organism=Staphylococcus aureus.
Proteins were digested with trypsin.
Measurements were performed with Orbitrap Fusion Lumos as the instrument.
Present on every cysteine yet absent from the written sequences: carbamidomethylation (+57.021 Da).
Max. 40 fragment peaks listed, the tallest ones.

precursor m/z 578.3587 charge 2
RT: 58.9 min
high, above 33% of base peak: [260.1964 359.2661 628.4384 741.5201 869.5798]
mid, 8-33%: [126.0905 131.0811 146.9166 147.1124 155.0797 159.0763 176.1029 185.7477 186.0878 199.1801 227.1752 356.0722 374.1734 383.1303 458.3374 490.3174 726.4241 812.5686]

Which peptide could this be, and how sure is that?
1. TGQGAIGLVVLK: secure, 99%

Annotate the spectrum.
m/z 131.0811: a2
m/z 147.1124: y1
m/z 159.0763: b2
m/z 186.0878: int. GQ
m/z 260.1964: y2
m/z 359.2661: y3
m/z 458.3374: y4
m/z 628.4384: y6
m/z 741.5201: y7
m/z 869.5798: y9

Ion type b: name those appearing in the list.
b2.